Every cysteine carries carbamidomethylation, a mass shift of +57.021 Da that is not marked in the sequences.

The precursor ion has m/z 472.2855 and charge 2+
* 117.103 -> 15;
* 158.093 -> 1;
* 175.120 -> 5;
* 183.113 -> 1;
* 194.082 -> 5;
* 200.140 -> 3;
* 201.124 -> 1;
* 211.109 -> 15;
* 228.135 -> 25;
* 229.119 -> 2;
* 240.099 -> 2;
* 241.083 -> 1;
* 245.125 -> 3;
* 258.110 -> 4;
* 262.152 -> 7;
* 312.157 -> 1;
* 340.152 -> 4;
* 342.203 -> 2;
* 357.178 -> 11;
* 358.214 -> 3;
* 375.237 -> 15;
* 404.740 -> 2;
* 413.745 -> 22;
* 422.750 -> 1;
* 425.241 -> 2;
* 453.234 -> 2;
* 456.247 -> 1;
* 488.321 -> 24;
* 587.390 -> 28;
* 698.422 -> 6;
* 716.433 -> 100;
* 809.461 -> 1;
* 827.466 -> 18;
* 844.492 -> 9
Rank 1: VQEVILSR
Chance of being right: 99%
Modified residues: none; Elemental formula: C41H74N12O13; Mass error: +7.0 ppm; Matched intensity: 92%; Protein match: tRNA-splicing endonuclease subunit Sen2 (TSEN2, Q8NCE0); Location: 445-452; Taxon: Homo sapiens; Precursor neutral mass: 942.556 Da; Residues the ladder does not order: none
Fragment assignments: 175.120 = y_1; 262.152 = y_2; 375.237 = y_3; 488.321 = y_4; 587.390 = y_5; 716.433 = y_6; 844.492 = y_7; 422.750 = y_7++; 228.135 = b_2; 357.178 = b_3; 456.247 = b_4; 158.093 = y_1-NH3; 245.125 = y_2-NH3; 358.214 = y_3-NH3; 698.422 = y_6-H2O; 827.466 = y_7-NH3; 413.745 = y_7-H2O++; 211.109 = b_2-NH3; 340.152 = b_3-NH3; 200.140 = a_2; 183.113 = int LS-H2O; 201.124 = int LS; 229.119 = int EV; 240.099 = int QE-H2O; 258.110 = int QE; 342.203 = int EVI

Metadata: Taxon: Homo sapiens. Protease used: trypsin. Fragmentation = HCD.